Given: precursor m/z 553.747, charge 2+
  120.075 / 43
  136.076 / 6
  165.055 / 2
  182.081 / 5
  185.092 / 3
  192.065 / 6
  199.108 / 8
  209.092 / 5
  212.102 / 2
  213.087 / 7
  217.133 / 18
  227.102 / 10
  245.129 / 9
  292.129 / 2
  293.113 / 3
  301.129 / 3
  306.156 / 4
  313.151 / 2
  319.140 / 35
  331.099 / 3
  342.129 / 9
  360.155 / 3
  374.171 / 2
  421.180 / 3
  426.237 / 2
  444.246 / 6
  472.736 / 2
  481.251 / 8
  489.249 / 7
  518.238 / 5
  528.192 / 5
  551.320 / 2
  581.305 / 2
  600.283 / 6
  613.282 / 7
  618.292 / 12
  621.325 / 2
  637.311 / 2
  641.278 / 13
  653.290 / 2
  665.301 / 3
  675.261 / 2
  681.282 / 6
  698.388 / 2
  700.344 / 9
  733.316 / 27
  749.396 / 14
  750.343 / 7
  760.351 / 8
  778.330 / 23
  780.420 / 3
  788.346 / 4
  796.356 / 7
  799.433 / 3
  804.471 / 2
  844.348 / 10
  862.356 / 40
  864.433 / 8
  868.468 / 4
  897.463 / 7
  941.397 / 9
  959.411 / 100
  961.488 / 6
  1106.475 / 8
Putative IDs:
1. FPEDEGIHY (confidence 0.99)
PTMs: none | Chemical formula: C51H67N11O17 | Monoisotopic mass: 1105.4716 Da | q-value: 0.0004 | Organism: Homo sapiens | Measured neutral mass: 1105.479 Da
What each peak is:
- 136.08: imm. Y
- 182.08: y1+
- 199.11: int PE-CO
- 209.09: int PE-H2O
- 217.13: a2+
- 227.10: int PE
- 245.13: b2+
- 301.13: y2-H2O+
- 319.14: y2+
- 342.13: int PED
- 374.17: b3+
- 489.25: y4+
- 528.19: int PEDEG
- 600.28: y5-H2O+
- 618.29: y5+
- 641.28: int PEDEGI
- 675.26: b6+
- 733.32: y6+
- 760.35: a7+
- 788.35: b7+
- 844.35: y7-H2O+
- 862.36: y7+
- 941.40: y8-H2O+
- 959.41: y8+
- 1106.48: prec+

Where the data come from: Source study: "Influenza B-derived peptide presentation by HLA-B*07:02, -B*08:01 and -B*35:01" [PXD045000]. The sample is from Homo sapiens. Conditions of this sample: strain: C1R.B*35:01; material: B-lymphoblastoid cells; genotype: transfected with HLA-B*35:01; treatment: uninfected; extract: HLA class I peptides immunopurified with W6/32 antibody; fraction: pool 6. Sample preparation did not include digestion with a protease. The instrument in this experiment was Q Exactive.